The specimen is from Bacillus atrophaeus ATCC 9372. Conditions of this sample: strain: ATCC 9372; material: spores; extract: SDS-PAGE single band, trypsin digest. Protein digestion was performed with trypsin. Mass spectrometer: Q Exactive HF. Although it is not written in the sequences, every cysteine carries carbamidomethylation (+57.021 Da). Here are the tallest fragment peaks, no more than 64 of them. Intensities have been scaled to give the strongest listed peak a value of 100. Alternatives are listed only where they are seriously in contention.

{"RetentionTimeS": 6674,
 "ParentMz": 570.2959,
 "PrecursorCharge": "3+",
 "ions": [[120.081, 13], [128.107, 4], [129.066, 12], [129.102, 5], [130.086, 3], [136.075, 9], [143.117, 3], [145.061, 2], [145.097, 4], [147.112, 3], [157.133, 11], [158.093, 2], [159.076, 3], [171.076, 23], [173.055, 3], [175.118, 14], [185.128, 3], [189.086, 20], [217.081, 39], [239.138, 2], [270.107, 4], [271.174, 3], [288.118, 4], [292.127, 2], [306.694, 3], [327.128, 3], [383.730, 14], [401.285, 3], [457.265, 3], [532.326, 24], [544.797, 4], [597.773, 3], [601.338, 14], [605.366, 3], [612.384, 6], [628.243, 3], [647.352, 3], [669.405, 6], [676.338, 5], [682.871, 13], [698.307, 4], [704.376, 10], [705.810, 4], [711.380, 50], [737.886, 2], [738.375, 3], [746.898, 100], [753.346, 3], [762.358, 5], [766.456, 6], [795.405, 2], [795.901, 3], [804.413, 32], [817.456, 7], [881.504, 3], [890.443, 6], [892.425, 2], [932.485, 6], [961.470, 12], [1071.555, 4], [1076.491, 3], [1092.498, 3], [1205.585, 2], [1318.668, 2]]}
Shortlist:
1. TDAGYIRDLGDMLLR | secure
Chemical formula: C73H121N21O24S
Mass error: +2.6 ppm
Share of listed intensity explained: 68%
Bonds covered: 13 of 14
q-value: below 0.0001
Source protein: DinB-like domain-containing protein (BATR1942_00360, A0ABN3Z8P8)
Protein positions: 114-128
Stretches of unproven order: none
Peaks accounted for: AG internal 129.066 | imm. Y 136.075 | GD-CO internal 145.061 | y1-NH3 158.093 | GD internal 173.055 | y1 175.118 | a2 189.086 | b2 217.081 | b3-H2O 270.107 | y2-NH3 271.174 | b3 288.118 | AGY internal 292.127 | b4-H2O 327.128 | y3 401.285 | y4 532.326 | y9++ 544.797 | y10++ 601.338 | y5 647.352 | y11++ 682.871 | y6 704.376 | y12++ 711.380 | y13-H2O++ 737.886 | y13++ 746.898 | y14-H2O++ 795.405 | y14-NH3++ 795.901 | y14++ 804.413 | y7 817.456 | y8 932.485 | y9-NH3 1071.555